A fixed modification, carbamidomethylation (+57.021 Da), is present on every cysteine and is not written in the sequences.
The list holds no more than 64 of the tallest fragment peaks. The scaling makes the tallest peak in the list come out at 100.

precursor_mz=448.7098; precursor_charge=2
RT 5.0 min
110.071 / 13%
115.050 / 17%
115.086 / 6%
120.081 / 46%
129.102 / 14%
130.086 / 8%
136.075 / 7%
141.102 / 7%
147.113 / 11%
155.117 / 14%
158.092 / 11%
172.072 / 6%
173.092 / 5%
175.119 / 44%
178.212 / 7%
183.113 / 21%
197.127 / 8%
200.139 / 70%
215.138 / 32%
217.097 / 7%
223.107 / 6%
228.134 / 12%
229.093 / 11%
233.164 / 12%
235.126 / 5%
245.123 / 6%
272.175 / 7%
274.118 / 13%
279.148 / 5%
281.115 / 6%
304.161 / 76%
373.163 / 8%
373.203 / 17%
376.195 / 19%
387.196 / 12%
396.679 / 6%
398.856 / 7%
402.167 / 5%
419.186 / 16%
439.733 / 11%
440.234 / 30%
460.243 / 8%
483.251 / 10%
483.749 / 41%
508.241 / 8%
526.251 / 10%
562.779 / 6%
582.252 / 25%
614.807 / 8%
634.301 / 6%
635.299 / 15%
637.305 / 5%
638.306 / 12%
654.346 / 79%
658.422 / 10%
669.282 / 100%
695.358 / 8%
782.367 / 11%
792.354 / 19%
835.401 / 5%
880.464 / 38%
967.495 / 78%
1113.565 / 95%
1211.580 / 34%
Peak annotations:
175.119,y1
304.161,y2
419.186,y3
582.252,y4
669.282,y5
782.367,y6
228.134,b2
158.092,y1-NH3
200.139,a2
136.075,Y immonium
Interpretation: NLSYDER (0.99)
Modifications: none | Calculated monoisotopic mass: 895.4036 Da | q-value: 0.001

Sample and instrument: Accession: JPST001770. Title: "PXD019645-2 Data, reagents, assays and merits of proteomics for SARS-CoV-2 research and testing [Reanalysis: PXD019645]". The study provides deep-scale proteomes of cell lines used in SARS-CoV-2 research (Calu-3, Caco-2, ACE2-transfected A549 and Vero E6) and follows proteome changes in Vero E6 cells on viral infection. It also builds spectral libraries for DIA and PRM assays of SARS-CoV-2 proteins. Proteins were cut into peptides with trypsin. The instrument was Orbitrap Fusion Lumos.